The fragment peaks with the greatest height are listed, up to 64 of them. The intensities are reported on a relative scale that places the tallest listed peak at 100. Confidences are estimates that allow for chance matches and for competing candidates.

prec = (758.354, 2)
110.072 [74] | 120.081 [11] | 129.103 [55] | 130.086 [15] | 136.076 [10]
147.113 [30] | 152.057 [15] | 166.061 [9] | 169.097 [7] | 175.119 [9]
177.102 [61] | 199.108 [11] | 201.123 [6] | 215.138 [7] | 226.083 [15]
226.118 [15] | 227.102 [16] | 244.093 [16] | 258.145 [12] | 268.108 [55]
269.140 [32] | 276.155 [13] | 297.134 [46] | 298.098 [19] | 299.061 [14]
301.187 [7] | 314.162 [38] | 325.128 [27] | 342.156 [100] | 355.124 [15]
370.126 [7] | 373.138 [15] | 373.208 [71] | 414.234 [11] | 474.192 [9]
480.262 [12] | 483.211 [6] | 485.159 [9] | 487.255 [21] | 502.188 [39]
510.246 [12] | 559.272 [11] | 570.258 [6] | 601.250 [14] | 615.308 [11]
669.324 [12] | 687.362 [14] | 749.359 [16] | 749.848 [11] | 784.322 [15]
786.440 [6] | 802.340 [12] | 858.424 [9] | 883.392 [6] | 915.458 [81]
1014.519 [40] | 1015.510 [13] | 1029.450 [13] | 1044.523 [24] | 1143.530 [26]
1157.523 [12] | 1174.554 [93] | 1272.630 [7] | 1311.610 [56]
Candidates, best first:
* (cam)-FHC(cam)VGGSVQNPEK	leaning
* FH(cam)C(cam)VGGSVQNPEK	doubtful
Same sequence; the site is what is uncertain.
Protein match: Neuroendocrine convertase 2 (Pcsk2, P21661)
Protein positions: 465-477
Observed mass: 1514.693 Da
Annotated peaks, taking the likeliest candidate: 110.072 imm(H) | 120.081 imm(F) | 129.103 y1-H2O | 130.086 y1-NH3 | 147.113 y1 | 177.102 a1 | 199.108 internal PE-CO | 227.102 internal PE | 258.145 y2-H2O | 276.155 y2 | 298.098 internal HC(cam) | 314.162 a2 | 342.156 b2 | 373.208 y3 | 474.192 a3 | 487.255 y4 | 502.188 b3 | 601.250 b4 | 615.308 y5 | 749.359 precursor-H2O²⁺ | 749.848 precursor-NH3²⁺ | 784.322 b7-H2O | 802.340 b7 | 858.424 y8 | 883.392 b8-H2O | 915.458 y9 | 1014.519 y10 | 1029.450 b9 | 1157.523 y11-NH3 | 1174.554 y11 | 1311.610 y12

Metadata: The sample material stems from Mus musculus. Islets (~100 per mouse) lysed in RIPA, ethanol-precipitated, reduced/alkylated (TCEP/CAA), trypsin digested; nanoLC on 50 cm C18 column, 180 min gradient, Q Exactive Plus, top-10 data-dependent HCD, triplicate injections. Conditions of this sample: strain: NOD; material: pancreatic islets. The sample was digested using trypsin. Fragment peaks have been charge-reduced to 1+ wherever their charge could be determined.